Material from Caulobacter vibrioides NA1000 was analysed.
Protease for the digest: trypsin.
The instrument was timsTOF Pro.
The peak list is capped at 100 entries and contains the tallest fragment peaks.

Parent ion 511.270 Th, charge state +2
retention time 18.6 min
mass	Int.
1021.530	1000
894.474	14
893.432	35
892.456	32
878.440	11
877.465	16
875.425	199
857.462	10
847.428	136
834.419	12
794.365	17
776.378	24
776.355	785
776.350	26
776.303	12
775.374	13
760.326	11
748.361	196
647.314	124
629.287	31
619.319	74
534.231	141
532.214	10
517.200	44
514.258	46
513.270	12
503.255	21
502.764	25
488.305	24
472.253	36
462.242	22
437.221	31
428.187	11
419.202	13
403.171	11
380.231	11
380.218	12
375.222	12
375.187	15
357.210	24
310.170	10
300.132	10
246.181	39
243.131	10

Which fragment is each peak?
246.181  y2
375.222  y3
488.305  y4
380.218  y6(2+)
419.202  b3
534.231  b4
647.314  b5
776.355  b6
875.425  b7
357.210  y3-18
517.200  b4-17
619.319  a5
748.361  a6
847.428  a7
1021.530  p
243.131  internal LE
514.258  internal RDLE

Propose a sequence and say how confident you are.
FDRDLEVK
Reliability: 99%

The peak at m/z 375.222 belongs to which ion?
That peak, m/z 375.222, is y3: the last 3 residues (EVK), charge 1+.

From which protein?
Aminopeptidase N (CCNA_03680, A0A0H3CCT8), residues 663 to 670.

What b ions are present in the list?
b3, b4, b5, b6 and b7.